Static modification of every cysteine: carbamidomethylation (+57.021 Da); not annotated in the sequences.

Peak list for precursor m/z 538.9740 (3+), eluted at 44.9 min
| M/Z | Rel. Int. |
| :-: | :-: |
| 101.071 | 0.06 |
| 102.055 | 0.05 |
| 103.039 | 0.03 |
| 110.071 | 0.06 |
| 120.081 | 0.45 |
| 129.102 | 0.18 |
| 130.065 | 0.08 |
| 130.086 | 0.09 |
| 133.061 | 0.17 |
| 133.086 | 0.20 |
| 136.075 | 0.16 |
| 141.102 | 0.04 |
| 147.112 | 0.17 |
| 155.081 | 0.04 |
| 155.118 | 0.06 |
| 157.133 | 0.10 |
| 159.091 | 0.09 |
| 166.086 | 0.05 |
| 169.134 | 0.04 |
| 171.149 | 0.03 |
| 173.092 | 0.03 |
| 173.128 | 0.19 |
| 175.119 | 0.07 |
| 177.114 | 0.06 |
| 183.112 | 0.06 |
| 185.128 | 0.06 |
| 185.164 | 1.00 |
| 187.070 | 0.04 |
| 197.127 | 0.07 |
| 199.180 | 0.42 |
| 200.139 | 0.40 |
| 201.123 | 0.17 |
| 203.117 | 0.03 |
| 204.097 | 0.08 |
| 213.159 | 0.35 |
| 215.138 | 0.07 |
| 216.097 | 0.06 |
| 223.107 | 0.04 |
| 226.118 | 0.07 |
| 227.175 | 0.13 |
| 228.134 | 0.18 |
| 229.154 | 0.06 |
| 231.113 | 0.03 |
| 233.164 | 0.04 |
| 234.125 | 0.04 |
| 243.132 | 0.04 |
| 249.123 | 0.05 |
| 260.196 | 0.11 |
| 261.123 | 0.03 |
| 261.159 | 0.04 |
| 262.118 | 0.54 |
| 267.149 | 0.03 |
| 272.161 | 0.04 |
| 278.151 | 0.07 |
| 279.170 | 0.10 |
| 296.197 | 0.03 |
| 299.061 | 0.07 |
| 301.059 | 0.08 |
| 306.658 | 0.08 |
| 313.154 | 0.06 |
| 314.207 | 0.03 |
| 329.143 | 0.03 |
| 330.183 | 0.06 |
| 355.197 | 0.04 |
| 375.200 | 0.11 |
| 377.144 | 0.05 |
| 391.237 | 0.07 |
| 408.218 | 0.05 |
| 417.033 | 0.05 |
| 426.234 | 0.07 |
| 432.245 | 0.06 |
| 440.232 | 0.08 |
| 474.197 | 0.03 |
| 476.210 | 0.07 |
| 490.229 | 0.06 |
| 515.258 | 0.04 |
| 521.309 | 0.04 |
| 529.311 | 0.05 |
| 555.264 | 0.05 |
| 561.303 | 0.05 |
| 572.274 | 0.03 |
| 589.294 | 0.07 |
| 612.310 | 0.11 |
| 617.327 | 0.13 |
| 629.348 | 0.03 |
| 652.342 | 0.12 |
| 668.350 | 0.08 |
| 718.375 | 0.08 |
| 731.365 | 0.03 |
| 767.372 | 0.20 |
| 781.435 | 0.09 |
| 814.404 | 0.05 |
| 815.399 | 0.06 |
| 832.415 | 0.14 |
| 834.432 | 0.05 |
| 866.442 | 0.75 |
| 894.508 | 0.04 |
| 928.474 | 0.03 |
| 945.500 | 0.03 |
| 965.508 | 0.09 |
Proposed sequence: LISIATAINTGQGDLK (90%)
Mods: none
Mass error: +0.8 ppm
Share of listed intensity explained: 17%
Bond coverage: 9 of 15
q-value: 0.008
Precursor neutral mass: 1613.900 Da
Residues the ladder does not order: I4-A7, G11-Q12, G13-D14
What each peak is:
mz,ion
199.180,a2
129.102,y1-H2O
147.112,y1
832.415,y8
617.327,y6
227.175,b2
260.196,y2
130.086,y1-NH3
718.375,y7
101.071,immonium Q
432.245,y4
814.404,y8-H2O
945.500,y9
928.474,y9-NH3
296.197,b3-H2O
314.207,b3

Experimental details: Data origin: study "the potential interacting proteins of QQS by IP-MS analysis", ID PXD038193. The biological source of the sample is Arabidopsis thaliana. Anthers at flower stages 12-15 were collected; proteins were immunoprecipitated via the FLAG or GFP tag and analysed by LC-MS/MS on an LTQ instrument. Recorded for this sample: material: anthers; time: flower stage 12-15; genotype: wild type; extract: anti-FLAG immunoprecipitation. The proteins were cleaved with trypsin. How were the spectra acquired? On LTQ, using HCD.